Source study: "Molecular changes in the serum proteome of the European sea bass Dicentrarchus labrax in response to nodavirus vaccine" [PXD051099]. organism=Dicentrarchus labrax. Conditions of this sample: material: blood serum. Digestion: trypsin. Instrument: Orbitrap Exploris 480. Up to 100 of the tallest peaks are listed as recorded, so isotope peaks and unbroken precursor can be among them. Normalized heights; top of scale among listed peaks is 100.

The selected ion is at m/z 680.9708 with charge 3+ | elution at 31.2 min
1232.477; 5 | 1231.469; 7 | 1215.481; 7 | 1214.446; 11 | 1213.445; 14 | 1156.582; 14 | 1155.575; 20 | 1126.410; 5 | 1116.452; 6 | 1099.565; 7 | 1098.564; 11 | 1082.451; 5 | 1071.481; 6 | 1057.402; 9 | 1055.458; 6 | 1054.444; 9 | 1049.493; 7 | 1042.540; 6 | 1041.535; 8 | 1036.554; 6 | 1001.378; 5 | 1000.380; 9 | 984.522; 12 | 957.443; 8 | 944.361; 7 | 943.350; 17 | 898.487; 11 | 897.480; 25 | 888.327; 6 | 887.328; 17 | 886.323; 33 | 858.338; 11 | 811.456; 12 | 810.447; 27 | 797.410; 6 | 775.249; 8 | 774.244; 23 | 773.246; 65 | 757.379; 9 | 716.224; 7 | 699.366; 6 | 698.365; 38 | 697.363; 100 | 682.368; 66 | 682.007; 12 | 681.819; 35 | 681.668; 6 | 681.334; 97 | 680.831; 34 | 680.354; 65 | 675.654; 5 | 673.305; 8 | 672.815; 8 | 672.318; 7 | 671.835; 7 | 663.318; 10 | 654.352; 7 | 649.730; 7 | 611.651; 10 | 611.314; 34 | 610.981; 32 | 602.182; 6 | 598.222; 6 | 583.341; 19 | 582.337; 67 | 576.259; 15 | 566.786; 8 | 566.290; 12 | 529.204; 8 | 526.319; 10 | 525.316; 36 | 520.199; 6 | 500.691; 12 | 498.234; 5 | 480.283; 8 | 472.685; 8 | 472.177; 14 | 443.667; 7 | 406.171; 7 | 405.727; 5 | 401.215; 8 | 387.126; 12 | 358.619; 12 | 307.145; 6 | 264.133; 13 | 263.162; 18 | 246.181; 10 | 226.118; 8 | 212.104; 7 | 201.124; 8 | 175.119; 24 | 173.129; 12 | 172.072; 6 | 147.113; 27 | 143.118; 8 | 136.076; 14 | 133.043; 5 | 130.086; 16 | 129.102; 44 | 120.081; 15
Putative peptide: HGC(cam)C(cam)SGGGLGGGSSIN(deam)GPGPVR - 0.99
Mods: carbamidomethylation on C3, carbamidomethylation on C4 and deamidation on N16
Chemical formula: C80H129N29O30S2
Calculated mass: 2039.8902 Da
Error: +0.2 ppm
Explained intensity: 53%
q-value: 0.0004
Assigned peaks: y1 (175.119), y5 (525.316), y5^2 (263.162), y6 (582.337), y7 (697.363), y8 (810.447), y8^2 (405.727), y9 (897.480), y10 (984.522), y11 (1041.535), y12 (1098.564), y13 (1155.575), b5 (602.182), b7 (716.224), b7^2 (358.619), b8 (773.246), b8^2 (387.126), b9 (886.323), b9^2 (443.667), b10 (943.350), b10^2 (472.177), b11 (1000.380), b11^2 (500.691), b12 (1057.402), b12^2 (529.204), b14 (1231.469), b12-H2O^2 (520.199), b13-H2O (1126.410), b14-H2O (1213.445), a9 (858.338), int GGG (172.072), int SI-CO (173.129), int SI (201.124), int GPG (212.104), Imm-C(cam) (133.043), y5+i (526.319), y6+i (583.341), y7+i (698.365), y7+2i (699.366), b8+i (774.244), b8+2i (775.249), y8+i (811.456), b9+i (887.328), b9+2i (888.327), y9+i (898.487), b10+i (944.361), b11+i (1001.378), y11+i (1042.540), y12+i (1099.565), y13+i (1156.582), b14-H2O+i (1214.446), b14+i (1232.477)